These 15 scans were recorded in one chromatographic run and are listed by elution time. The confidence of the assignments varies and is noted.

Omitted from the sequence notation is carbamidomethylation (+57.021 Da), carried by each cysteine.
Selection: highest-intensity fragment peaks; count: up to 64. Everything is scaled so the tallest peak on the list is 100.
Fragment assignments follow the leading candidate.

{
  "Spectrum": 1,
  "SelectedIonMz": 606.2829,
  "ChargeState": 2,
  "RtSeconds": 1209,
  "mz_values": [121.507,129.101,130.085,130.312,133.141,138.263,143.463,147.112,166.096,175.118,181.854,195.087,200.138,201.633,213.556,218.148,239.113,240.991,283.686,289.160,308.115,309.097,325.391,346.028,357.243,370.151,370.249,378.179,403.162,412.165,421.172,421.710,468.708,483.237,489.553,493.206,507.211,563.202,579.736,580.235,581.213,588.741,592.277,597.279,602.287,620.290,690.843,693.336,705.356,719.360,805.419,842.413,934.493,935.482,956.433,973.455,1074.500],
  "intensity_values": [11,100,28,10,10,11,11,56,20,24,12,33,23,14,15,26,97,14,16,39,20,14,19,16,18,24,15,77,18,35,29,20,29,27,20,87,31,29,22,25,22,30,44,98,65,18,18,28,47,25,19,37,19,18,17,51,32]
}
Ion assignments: 147.112 = y1 +K; 218.148 = y2 +A; 378.179 = y3 +C; 493.206 = y4 +N(+0.98); 592.277 = y5 +V; 705.356 = y6 +I; 842.413 = y7 +H; 421.710 = y7++; 973.455 = y8 +M; 1074.500 = y9 +T; 239.113 = b2 +HT; 370.151 = b3 +M; 507.211 = b4 +H; 620.290 = b5 +I; 719.360 = b6 +V; 129.101 = y1-H2O; 130.085 = y1-NH3; 200.138 = y2-H2O; 956.433 = y8-NH3; 602.287 = b5-H2O; 597.279 = precursor-H2O++; 483.237 = internal TMHI
Candidate: HTMHIVN(+0.98)CAK - 0.99

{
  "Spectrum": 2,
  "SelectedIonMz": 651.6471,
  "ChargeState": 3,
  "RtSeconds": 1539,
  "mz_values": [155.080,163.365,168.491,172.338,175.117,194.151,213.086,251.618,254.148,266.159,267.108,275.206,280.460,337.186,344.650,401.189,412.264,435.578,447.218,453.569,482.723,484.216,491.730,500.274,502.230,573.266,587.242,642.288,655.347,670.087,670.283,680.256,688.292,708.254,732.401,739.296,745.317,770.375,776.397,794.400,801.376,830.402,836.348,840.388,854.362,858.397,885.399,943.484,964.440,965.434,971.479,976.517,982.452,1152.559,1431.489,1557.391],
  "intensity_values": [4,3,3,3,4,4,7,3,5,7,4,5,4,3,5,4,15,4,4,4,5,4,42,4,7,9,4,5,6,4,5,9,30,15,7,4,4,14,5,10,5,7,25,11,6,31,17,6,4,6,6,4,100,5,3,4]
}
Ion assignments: 275.206 = y2 +KK; 412.264 = y3 +H; 655.347 = y5 +NE; 770.375 = y6 +D; 885.399 = y7 +D; 982.452 = y8 +P; 491.730 = y8++; 1152.559 = y10 +GI; 155.080 = b2 +PG; 254.148 = b3 +V; 502.230 = b5 +TM(+15.99); 573.266 = b6 +A; 688.292 = b7 +D; 801.376 = b8 +L; 858.397 = b9 +G; 971.479 = b10 +I; 964.440 = y8-H2O; 965.434 = y8-NH3; 482.723 = y8-H2O++; 337.186 = b4-H2O; 484.216 = b5-H2O; 670.283 = b7-H2O; 794.400 = b9-CH4SO; 840.388 = b9-H2O; 830.402 = a9; 943.484 = a10; 213.086 = internal PD; 266.159 = internal HK; 267.108 = internal EH; 708.254 = internal PDDNEH
Candidate: PGVTM(+15.99)ADLGIPDDNEHKK - 0.99

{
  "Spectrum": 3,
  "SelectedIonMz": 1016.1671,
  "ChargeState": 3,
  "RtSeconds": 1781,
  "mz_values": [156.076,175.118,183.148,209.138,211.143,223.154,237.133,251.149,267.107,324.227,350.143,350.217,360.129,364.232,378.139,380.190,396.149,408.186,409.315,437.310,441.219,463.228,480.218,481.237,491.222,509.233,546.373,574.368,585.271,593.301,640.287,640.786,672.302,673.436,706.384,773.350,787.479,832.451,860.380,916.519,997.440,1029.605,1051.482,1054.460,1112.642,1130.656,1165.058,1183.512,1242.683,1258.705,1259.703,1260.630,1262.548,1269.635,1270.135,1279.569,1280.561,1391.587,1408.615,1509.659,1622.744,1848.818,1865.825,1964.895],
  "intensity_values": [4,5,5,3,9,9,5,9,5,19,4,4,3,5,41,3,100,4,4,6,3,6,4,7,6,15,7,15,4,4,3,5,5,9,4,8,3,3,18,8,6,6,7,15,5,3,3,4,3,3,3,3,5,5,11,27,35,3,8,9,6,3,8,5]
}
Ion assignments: 175.118 = y1 +R; 441.219 = y3 +HE; 585.271 = y5 +GS; 672.302 = y6 +S; 773.350 = y7 +T; 860.380 = y8 +S; 997.440 = y9 +H; 1054.460 = y10 +G; 1183.512 = y11 +Q(+0.98); 1280.561 = y12 +P; 640.786 = y12++; 1408.615 = y13 +Q; 1509.659 = y14 +T; 1622.744 = y15 +L; 1865.825 = y17 +NE; 1964.895 = y18 +V; 1051.482 = y19++ +H; 1269.635 = y23++; 396.149 = b3 +EEH; 509.233 = b4 +I; 832.451 = b7 +PIL; 1262.548 = y12-H2O; 1391.587 = y13-NH3; 1260.630 = y23-H2O++; 378.139 = b3-H2O; 491.222 = b4-H2O; 481.237 = a4; 183.148 = internal IP-CO; 209.138 = internal HV-CO; 211.143 = internal IP; 223.154 = internal HI-CO; 237.133 = internal HV; 251.149 = internal HI; 267.107 = internal EH; 324.227 = internal IPI; 350.217 = internal IHV; 364.232 = internal LIH; 380.190 = internal EHI; 437.310 = internal IPIL; 480.218 = internal HVNE; 574.368 = internal PILIH; 673.436 = internal PILIHV; 1270.135 = y23++ isotope
Candidate: EEHIPILIHVNELTQPQ(+0.98)GHSTSGSHER - 0.70; EEHIPILIHVNELTQ(+0.98)PQGHSTSGSHER - 0.25

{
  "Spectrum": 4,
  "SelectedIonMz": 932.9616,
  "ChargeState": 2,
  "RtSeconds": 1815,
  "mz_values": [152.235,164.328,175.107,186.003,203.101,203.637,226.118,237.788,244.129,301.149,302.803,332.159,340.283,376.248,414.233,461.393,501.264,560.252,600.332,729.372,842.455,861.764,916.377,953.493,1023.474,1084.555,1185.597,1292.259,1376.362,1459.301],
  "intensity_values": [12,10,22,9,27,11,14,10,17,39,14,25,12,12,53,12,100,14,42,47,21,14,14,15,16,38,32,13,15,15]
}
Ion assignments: 301.149 = y3 +N(-17.03)GK; 414.233 = y4 +L; 501.264 = y5 +S; 600.332 = y6 +V; 729.372 = y7 +E; 842.455 = y8 +I; 1084.555 = y10 +NQ; 1185.597 = y11 +T; 203.101 = b2 +TT; 1023.474 = b9; 953.493 = y9-NH3; 332.159 = b3-H2O; 175.107 = a2; 244.129 = internal DK
Candidate: TTFSDKTNQIEVSLN(-17.03)GK - 0.70

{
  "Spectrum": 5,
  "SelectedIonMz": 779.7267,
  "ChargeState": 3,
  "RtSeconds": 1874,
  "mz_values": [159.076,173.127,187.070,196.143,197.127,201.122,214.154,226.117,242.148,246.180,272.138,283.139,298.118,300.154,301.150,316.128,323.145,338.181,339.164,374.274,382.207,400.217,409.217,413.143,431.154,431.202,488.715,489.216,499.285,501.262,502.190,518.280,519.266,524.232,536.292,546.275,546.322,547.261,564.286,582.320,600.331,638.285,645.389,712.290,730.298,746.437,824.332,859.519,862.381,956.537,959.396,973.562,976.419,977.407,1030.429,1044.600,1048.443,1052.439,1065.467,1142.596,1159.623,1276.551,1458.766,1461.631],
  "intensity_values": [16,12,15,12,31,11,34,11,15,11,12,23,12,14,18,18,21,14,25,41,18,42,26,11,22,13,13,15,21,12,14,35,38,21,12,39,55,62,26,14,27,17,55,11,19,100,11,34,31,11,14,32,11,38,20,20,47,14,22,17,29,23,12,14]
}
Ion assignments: 246.180 = y2 +VK; 374.274 = y3 +K; 546.322 = y5 +GD; 645.389 = y6 +V; 746.437 = y7 +T; 859.519 = y8 +L; 973.562 = y9 +N; 1044.600 = y10 +A; 1159.623 = y11 +D; 1458.766 = y14 +DAL; 242.148 = b2 +QL; 564.286 = b5 +NAH; 1065.467 = b9; 956.537 = y9-NH3; 1142.596 = y11-NH3; 338.181 = b3-H2O; 339.164 = b3-NH3; 409.217 = b4-H2O; 546.275 = b5-H2O; 547.261 = b5-NH3; 862.381 = b7-NH3; 431.202 = b7-H2O++; 976.419 = b8-H2O; 977.407 = b8-NH3; 488.715 = b8-H2O++; 1048.443 = b9-NH3; 524.232 = b9-H2O++; 1276.551 = b11-NH3; 638.285 = b11-H2O++; 1461.631 = b13-NH3; 214.154 = a2; 536.292 = a5; 159.076 = internal DA-CO; 173.127 = internal TV-CO; 187.070 = internal DA; 201.122 = internal TV; 300.154 = internal DAL; 301.150 = internal GDK; 316.128 = internal PW(+31.99); 323.145 = internal NAH; 400.217 = internal ANLT; 431.154 = internal PW(+31.99)D; 502.190 = internal PW(+31.99)DA; 730.298 = internal PW(+31.99)DALD; 489.216 = b8-H2O++ isotope
Candidate: QLNAHPW(+31.99)DALDANLTVGDKVK - 0.90

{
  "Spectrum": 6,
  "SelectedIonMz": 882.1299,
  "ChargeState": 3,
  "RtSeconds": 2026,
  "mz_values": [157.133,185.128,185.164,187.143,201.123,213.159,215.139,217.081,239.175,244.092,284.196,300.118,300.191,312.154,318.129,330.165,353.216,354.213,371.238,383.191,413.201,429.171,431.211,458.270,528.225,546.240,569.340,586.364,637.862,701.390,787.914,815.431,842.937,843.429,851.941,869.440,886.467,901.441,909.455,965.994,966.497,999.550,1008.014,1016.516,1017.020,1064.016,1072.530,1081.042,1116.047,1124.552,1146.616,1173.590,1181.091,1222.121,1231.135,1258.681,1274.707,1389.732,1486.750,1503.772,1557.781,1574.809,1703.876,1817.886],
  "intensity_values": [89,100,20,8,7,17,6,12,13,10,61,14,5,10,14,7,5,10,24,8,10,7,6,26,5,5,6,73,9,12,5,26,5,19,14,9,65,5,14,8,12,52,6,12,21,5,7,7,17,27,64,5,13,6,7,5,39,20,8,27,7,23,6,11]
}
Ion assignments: 371.238 = y3 +PAR(+28.03); 458.270 = y4 +S; 586.364 = y5 +K; 701.390 = y6 +D; 815.431 = y7 +N; 886.467 = y8 +A; 999.550 = y9 +L; 1146.616 = y10 +F; 1274.707 = y11 +K; 637.862 = y11++; 1389.732 = y12 +D; 1503.772 = y13 +N; 1574.809 = y14 +A; 787.914 = y14++; 851.941 = y15++ +Q; 1817.886 = y16 +D; 909.455 = y16++; 965.994 = y17++ +L; 1016.516 = y18++ +T; 1081.042 = y19++ +E; 1124.552 = y20++ +S; 1181.091 = y21++ +L; 185.128 = b2 +AI; 284.196 = b3 +V; 354.213 = y3-NH3; 569.340 = y5-NH3; 869.440 = y8-NH3; 1486.750 = y13-NH3; 1557.781 = y14-NH3; 842.937 = y15-H2O++; 843.429 = y15-NH3++; 1008.014 = y18-NH3++; 1072.530 = y19-NH3++; 1116.047 = y20-NH3++; 1222.121 = y22-NH3++; 157.133 = a2; 185.164 = internal IV-CO; 187.143 = internal TL-CO; 201.123 = internal LS; 213.159 = internal IV; 215.139 = internal TL; 217.081 = internal SE; 244.092 = internal DQ; 300.118 = internal SET-H2O; 300.191 = internal VLS; 312.154 = internal LSE-H2O; 318.129 = internal SET; 330.165 = internal LSE; 429.171 = internal DQAN; 431.211 = internal LSET; 966.497 = y17++ isotope; 1017.020 = y18++ isotope
Candidate: AIVLSETLDQANDKFLANDKSPAR(+28.03) - 0.85

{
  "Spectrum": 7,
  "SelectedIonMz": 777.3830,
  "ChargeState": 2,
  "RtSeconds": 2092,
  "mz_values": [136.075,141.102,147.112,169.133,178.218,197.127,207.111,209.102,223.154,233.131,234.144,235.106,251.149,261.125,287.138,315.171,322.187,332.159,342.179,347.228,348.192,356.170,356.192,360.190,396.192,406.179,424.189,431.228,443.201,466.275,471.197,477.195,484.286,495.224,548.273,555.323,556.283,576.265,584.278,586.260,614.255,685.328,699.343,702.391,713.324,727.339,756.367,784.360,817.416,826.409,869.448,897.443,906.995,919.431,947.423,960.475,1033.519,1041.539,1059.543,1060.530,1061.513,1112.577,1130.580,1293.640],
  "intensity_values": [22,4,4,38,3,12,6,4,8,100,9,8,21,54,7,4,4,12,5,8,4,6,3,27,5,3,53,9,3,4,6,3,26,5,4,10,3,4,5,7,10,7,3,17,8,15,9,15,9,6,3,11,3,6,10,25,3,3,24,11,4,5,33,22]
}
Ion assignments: 147.112 = y1 +K; 234.144 = y2 +S; 347.228 = y3 +L; 484.286 = y4 +H; 555.323 = y5 +A; 702.391 = y6 +F; 817.416 = y7 +D; 960.475 = y8 +E(+14.02); 1059.543 = y9 +V; 1130.580 = y10 +A; 1293.640 = y11 +Y; 261.125 = b2 +M(+15.99)L; 424.189 = b3 +Y; 495.224 = b4 +A; 466.275 = y4-H2O; 1041.539 = y9-H2O; 1112.577 = y10-H2O; 197.127 = b2-CH4SO; 360.190 = b3-CH4SO; 406.179 = b3-H2O; 431.228 = b4-CH4SO; 233.131 = a2; 396.192 = a3; 207.111 = internal YA-CO; 209.102 = internal AH; 223.154 = internal HL-CO; 235.106 = internal YA; 251.149 = internal HL; 322.187 = internal AHL; 348.192 = internal LYA; 356.170 = internal FAH; 471.197 = internal DFAH; 477.195 = internal E(+14.02)DFA; 136.075 = Imm-Y
Candidate: M(+15.99)LYAVE(+14.02)DFAHLSK - 0.90

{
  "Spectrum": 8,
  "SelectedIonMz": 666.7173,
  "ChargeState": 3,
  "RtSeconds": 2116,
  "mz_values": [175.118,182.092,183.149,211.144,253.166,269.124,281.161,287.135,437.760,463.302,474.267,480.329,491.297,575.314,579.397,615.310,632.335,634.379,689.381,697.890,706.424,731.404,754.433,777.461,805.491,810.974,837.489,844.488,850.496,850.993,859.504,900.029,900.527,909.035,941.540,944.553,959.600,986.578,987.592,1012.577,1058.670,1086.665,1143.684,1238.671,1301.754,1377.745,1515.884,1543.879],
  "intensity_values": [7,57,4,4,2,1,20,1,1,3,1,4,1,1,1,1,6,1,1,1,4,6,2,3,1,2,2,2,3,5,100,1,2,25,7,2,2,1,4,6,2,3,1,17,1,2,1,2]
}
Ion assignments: none
Candidate: unassigned

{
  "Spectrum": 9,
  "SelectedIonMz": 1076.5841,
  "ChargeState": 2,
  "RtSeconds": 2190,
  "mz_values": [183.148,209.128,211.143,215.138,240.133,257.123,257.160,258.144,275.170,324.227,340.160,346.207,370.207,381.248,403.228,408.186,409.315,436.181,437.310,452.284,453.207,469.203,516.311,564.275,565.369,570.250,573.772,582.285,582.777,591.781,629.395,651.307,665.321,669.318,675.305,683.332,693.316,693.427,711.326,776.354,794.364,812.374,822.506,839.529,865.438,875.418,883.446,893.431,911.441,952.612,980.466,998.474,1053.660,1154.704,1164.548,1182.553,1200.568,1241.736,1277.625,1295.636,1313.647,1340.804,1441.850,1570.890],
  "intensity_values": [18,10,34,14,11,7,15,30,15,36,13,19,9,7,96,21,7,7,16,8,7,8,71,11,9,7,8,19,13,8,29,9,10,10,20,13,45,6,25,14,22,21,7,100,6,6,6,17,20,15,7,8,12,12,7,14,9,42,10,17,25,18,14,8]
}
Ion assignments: 275.170 = y2 +QK; 346.207 = y3 +A; 403.228 = y4 +G; 516.311 = y5 +I; 629.395 = y6 +I; 839.529 = y8 +PL; 952.612 = y9 +L; 1053.660 = y10 +T; 1154.704 = y11 +T; 1241.736 = y12 +S; 1340.804 = y13 +V; 1441.850 = y14 +T; 1570.890 = y15 +E; 582.285 = b6; 711.326 = b7 +E; 812.374 = b8 +T; 911.441 = b9 +V; 998.474 = b10 +S; 1200.568 = b12 +TT; 1313.647 = b13 +L; 257.160 = y2-H2O; 258.144 = y2-NH3; 822.506 = y8-NH3; 436.181 = b5-H2O; 564.275 = b6-H2O; 693.316 = b7-H2O; 794.364 = b8-H2O; 893.431 = b9-H2O; 980.466 = b10-H2O; 1182.553 = b12-H2O; 591.781 = b12-H2O++; 1295.636 = b13-H2O; 215.138 = a2; 683.332 = a7; 883.446 = a9; 183.148 = internal LP-CO; 211.143 = internal LP; 257.123 = internal GAQ; 324.227 = internal LPL; 340.160 = internal D(-18.01)GGK; 370.207 = internal IGAQ; 437.310 = internal LPLI; 565.369 = internal PLIIGA
Candidate: EID(-18.01)GGKETVSTTLPLIIGAQK - 0.55; E(-18.01)IDGGKETVSTTLPLIIGAQK - 0.30

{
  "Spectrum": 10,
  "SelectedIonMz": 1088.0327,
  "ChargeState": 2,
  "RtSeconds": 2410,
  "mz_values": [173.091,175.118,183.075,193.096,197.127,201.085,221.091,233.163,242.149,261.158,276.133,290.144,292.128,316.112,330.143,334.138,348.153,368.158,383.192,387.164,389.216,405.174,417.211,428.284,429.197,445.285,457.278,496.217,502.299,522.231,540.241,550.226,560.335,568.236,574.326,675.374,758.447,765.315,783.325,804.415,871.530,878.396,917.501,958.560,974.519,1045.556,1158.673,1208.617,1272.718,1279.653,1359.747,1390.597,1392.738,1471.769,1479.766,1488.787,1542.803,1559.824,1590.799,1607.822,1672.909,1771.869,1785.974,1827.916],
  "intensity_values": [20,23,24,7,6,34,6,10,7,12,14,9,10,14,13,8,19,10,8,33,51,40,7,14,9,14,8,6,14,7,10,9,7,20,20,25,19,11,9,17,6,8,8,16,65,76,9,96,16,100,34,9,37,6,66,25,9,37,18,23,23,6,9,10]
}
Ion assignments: 175.118 = y1 +R; 290.144 = y2 +D; 574.326 = y5 +GVK; 675.374 = y6 +T; 804.415 = y7 +E; 917.501 = y8 +L; 974.519 = y9 +G; 1045.556 = y10 +A; 1208.617 = y11 +Y; 1279.653 = y12 +A; 1392.738 = y13 +L; 1479.766 = y14 +S; 1607.822 = y15 +Q; 1827.916 = y17 +GY; 201.085 = b2 +(+42.01)-SA; 348.153 = b3 +F; 405.174 = b4 +G; 568.236 = b5 +Y; 783.325 = b7 +QS; 1590.799 = y15-NH3; 183.075 = b2-H2O; 330.143 = b3-H2O; 387.164 = b4-H2O; 550.226 = b5-H2O; 765.315 = b7-H2O; 878.396 = b8-H2O; 173.091 = a2; 540.241 = a5; 193.096 = internal GY-CO; 221.091 = internal GY; 242.149 = internal AGL; 276.133 = internal AFG; 292.128 = internal YQ; 368.158 = internal FGY; 496.217 = internal FGYQ
Candidate: (+42.01)-SAFGYQSLAYAGLETGVKDR - 0.85

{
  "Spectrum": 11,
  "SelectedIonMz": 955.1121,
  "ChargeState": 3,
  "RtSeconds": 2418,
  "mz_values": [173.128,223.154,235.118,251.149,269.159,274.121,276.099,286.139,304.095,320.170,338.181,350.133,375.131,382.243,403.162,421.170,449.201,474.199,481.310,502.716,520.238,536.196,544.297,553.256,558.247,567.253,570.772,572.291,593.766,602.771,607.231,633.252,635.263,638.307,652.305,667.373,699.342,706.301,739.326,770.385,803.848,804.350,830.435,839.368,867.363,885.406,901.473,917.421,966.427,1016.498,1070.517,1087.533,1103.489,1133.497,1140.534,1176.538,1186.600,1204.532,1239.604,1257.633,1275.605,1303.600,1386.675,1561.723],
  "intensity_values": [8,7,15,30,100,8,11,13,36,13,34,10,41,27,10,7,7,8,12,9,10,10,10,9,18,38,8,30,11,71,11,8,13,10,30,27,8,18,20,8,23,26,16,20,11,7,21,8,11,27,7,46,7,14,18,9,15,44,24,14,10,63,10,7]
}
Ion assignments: none
Candidate: no peptide assigned

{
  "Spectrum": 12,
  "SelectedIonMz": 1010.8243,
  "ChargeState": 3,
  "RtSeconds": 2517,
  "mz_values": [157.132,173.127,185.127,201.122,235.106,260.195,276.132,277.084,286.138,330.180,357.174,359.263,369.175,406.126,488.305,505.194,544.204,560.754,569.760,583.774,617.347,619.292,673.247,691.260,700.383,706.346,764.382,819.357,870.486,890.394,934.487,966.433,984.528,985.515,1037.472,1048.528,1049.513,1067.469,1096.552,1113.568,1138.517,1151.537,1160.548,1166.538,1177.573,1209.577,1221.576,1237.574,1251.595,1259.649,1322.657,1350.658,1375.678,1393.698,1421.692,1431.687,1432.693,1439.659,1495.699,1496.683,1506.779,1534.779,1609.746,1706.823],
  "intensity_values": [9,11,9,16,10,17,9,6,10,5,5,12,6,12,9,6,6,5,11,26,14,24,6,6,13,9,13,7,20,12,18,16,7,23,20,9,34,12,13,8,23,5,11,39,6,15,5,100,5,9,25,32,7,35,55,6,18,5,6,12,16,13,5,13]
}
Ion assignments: 260.195 = y2 +LK; 359.263 = y3 +V; 488.305 = y4 +E; 617.347 = y5 +E; 764.382 = y6 +M(+15.99); 934.487 = y8 +GI; 1049.513 = y9 +N(+0.98); 1177.573 = y10 +Q; 1439.659 = y12 +DF; 1496.683 = y13 +G; 201.122 = b2 +VT; 706.346 = b6; 1166.538 = b10; 583.774 = b10++; 1237.574 = b11 +A; 619.292 = b11++; 1350.658 = b12 +L; 1421.692 = b13 +A; 1534.779 = b14 +I; 1706.823 = b16 +GD; 700.383 = y6-CH4SO; 870.486 = y8-CH4SO; 985.515 = y9-CH4SO; 1113.568 = y10-CH4SO; 1160.548 = y10-NH3; 1432.693 = y13-CH4SO; 330.180 = b3-H2O; 173.127 = a2; 1209.577 = a11; 1322.657 = a12; 1393.698 = a13; 1506.779 = a14; 157.132 = internal AL-CO; 185.127 = internal AL; 235.106 = internal FS; 276.132 = internal FQ; 277.084 = internal M(+15.99)E; 286.138 = internal IGD; 357.174 = internal AIGD; 406.126 = internal M(+15.99)EE; 505.194 = internal M(+15.99)EEV
Candidate: VTFSDRPYAEALAIGDFQN(+0.98)GIM(+15.99)EEVLK - 0.98

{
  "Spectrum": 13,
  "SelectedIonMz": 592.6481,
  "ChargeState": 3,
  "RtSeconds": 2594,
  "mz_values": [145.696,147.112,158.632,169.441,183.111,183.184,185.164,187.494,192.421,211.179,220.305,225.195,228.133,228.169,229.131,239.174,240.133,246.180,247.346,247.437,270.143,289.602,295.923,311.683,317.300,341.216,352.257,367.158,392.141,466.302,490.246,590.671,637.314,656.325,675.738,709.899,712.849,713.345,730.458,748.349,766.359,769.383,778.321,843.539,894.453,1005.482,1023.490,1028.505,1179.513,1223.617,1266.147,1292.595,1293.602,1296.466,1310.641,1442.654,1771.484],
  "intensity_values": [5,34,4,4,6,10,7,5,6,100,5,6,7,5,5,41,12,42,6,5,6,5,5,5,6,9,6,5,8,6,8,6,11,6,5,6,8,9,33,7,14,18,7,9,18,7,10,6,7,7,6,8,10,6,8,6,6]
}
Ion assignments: 147.112 = y1 +K; 246.180 = y2 +V; 490.246 = y4 +ED; 637.314 = y5 +F; 766.359 = y6 +E; 894.453 = y7 +K; 1023.490 = y8 +E; 1223.617 = y10 +SI; 1310.641 = y11 +S; 712.849 = y12++ +N; 769.383 = y13++ +L; 239.174 = b2 +(+26.02)-VL; 352.257 = b3 +L; 466.302 = b4 +N; 228.169 = y2-H2O; 748.349 = y6-H2O; 1005.482 = y8-H2O; 1293.602 = y11-NH3; 211.179 = a2; 228.133 = internal LN; 341.216 = internal LLN; 392.141 = internal FED; 713.345 = y12++ isotope
Candidate: (+26.02)-VLLNSSIEKEFEDVK - 0.85

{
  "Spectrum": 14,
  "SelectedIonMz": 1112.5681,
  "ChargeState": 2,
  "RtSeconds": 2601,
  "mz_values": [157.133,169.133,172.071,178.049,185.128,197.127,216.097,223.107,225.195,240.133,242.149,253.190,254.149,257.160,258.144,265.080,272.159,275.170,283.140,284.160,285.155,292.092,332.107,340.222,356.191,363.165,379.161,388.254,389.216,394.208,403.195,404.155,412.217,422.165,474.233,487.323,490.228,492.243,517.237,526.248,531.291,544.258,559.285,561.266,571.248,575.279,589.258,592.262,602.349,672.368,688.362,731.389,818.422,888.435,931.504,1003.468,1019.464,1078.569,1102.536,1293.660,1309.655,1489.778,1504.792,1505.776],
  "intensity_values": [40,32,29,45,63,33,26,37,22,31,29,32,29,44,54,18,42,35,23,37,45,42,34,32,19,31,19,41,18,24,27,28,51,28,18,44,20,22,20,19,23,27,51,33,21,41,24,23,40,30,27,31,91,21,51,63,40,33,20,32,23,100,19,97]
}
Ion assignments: 275.170 = y2 +QK; 388.254 = y3 +L; 487.323 = y4 +V; 602.349 = y5 +D; 731.389 = y6 +E; 818.422 = y7 +S; 1078.569 = y9 +FL; 1505.776 = y13; 185.128 = b2 +LA; 272.159 = b3 +S; 257.160 = y2-H2O; 258.144 = y2-NH3; 688.362 = y12-NH3++; 254.149 = b3-H2O; 589.258 = b6-NH3; 157.133 = a2; 284.160 = internal GIP(+15.99); 285.155 = internal NGI; 332.107 = internal SED; 363.165 = internal SQF; 389.216 = internal QFL; 422.165 = internal SYNG; 575.279 = internal P(+15.99)VSQF
Candidate: LASYNGIP(+15.99)VSQFLSEDVLQK - 0.65

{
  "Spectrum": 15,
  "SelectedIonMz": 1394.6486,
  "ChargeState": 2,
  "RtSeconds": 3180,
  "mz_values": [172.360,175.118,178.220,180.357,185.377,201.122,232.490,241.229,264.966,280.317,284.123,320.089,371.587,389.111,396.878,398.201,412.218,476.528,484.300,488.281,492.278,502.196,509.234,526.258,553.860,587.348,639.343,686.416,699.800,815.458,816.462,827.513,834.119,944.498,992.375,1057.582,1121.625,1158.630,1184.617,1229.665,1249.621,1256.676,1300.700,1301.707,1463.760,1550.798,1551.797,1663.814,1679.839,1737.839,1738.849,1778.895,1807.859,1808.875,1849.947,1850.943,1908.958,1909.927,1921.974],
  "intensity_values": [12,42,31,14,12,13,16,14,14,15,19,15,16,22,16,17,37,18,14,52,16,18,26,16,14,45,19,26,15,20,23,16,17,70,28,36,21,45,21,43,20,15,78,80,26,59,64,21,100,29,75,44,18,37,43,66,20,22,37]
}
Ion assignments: 175.118 = y1 +R; 488.281 = y4 +GE(+14.02)I; 587.348 = y5 +V; 686.416 = y6 +V; 815.458 = y7 +E; 944.498 = y8 +E; 1057.582 = y9 +I; 1158.630 = y10 +T; 1229.665 = y11 +A; 1300.700 = y12 +A; 1463.760 = y13 +Y; 1550.798 = y14 +S; 1679.839 = y15 +E; 1778.895 = y16 +V; 1849.947 = y17 +A; 201.122 = b2 +TV; 502.196 = b5-H2O; 992.375 = b10-H2O; 320.089 = internal GDM(+15.99); 1301.707 = y12 isotope; 1551.797 = y14 isotope; 1850.943 = y17 isotope
Candidate: TVGDM(+15.99)SCTAAVESYAATIEEVVGE(+14.02)IR - 0.85

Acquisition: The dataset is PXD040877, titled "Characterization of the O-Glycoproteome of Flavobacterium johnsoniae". The sample derives from Flavobacterium johnsoniae UW101. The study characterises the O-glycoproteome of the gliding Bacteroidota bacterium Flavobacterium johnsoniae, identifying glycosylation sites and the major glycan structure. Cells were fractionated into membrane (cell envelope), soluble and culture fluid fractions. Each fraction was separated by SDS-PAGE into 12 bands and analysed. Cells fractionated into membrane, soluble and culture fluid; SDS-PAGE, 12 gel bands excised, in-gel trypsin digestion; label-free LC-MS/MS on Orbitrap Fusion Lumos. Sample details: strain: UW101; material: soluble fraction; extract: SDS-PAGE gel bands, trypsin digest. The protein sample was treated with trypsin for digestion. These spectra were measured on Orbitrap Fusion Lumos.